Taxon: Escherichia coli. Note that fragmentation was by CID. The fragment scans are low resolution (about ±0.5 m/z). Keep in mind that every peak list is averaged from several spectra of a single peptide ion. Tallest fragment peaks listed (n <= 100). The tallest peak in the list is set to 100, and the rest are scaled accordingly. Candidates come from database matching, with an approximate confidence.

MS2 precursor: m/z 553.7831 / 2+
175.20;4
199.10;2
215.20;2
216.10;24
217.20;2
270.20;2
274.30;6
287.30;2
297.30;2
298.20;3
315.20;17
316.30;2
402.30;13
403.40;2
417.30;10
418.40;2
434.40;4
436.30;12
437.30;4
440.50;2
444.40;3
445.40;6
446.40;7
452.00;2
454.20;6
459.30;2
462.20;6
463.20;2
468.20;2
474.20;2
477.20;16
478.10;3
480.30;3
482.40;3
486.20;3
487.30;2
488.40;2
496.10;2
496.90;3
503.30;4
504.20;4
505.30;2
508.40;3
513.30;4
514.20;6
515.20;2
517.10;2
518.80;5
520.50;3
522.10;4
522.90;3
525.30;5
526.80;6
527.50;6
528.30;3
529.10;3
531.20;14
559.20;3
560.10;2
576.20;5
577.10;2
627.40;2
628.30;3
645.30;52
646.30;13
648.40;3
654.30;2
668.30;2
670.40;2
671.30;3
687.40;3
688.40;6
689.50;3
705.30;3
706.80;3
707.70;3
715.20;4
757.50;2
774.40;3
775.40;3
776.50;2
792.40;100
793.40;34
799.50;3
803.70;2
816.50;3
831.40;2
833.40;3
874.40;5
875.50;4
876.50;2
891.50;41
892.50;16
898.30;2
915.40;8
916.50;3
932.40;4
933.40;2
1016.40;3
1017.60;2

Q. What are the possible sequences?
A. {"TNVFNEQVR": "almost certain"}

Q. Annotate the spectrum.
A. 175.20: y1, 274.30: y2, 402.30: y3, 531.20: y4, 645.30: y5, 792.40: y6, 891.50: y7, 216.10: b2, 315.20: b3, 462.20: b4, 576.20: b5, 705.30: b6, 833.40: b7, 932.40: b8, 513.30: y4-H2O, 627.40: y5-H2O, 628.30: y5-NH3, 774.40: y6-H2O, 775.40: y6-NH3, 874.40: y7-NH3, 199.10: b2-NH3, 298.20: b3-NH3, 687.40: b6-H2O, 915.40: b8-NH3, 403.40: y3 isotope, 463.20: b4 isotope, 577.10: b5 isotope, 646.30: y5 isotope, 776.50: y6-NH3 isotope, 793.40: y6 isotope, 892.50: y7 isotope, 916.50: b8-NH3 isotope, 933.40: b8 isotope

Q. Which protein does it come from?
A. Cell division protein FtsX (ftsX, P0AC30), residues 49 to 57.

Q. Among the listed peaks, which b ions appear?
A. b2, b3, b4, b5, b6, b7 and b8.

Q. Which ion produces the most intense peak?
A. Assignment for m/z 792.40: y6, i.e. the last 6 residues (FNEQVR), charge 1+.